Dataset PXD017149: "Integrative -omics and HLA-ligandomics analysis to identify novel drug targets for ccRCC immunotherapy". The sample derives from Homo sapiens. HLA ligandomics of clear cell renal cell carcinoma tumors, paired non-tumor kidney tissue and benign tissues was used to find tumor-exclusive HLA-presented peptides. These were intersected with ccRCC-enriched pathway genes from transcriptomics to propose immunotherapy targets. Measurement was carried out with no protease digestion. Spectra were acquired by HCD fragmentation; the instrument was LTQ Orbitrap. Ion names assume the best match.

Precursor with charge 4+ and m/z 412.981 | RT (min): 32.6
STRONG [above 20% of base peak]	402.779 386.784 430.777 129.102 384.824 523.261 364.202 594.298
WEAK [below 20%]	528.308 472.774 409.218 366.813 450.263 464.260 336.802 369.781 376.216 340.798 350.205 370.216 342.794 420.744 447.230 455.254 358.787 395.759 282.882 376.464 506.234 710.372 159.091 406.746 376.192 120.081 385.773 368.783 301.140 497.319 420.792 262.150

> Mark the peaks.
y3 +SRF (409.218); y4 +N (523.261); y5 +A (594.298); b5++ (364.202); b6++ +L (420.744); b7++ +S (464.260); b8++ +K (528.308); b9+++ +A (376.216); y4-NH3 (506.234); b5-NH3 (710.372); b7-H2O++ (455.254); F immonium (120.081); W immonium (159.091)

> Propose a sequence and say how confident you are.
RRVWELSKANSRF
ID confidence: very high, 99%

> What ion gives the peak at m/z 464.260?
m/z 464.260 is assigned as b7++, that is, the first 7 residues (RRVWELS), charge 2+.